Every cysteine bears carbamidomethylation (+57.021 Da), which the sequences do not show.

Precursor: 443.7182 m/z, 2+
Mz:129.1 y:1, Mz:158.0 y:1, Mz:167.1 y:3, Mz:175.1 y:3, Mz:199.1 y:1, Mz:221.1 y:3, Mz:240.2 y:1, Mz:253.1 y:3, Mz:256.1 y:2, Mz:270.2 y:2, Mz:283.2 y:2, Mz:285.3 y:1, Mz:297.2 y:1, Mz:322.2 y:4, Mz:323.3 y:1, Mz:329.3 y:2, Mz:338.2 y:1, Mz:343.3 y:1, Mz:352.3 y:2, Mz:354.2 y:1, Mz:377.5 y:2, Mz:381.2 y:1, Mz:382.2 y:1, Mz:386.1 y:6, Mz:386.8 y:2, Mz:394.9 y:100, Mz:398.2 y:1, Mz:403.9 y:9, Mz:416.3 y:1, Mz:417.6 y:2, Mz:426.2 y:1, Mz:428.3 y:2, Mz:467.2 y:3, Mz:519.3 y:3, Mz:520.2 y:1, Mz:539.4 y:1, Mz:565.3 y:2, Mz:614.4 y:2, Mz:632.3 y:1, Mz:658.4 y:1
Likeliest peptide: IRAS(ph)GFR
ID confidence: likely
Next best: LAGRS(ph)FR, long shot
Ions assigned (best match):
175.1,y1
253.1,b2-NH3
322.2,y2
394.9,precursor-H3PO4²⁺
467.2,b5-H3PO4
519.3,y5-H3PO4
520.2,y5-H3PO4 iso1
614.4,b6-H3PO4

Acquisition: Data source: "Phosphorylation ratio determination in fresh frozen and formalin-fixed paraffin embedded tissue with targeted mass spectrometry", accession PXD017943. The analysed material came from Homo sapiens. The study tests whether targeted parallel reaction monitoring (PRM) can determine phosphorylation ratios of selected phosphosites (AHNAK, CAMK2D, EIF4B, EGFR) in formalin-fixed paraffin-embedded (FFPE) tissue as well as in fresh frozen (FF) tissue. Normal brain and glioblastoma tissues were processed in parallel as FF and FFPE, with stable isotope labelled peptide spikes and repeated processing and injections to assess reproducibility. Acquisition was done on Orbitrap Fusion Lumos. MS2 resolution: low (0.5 m/z tolerance).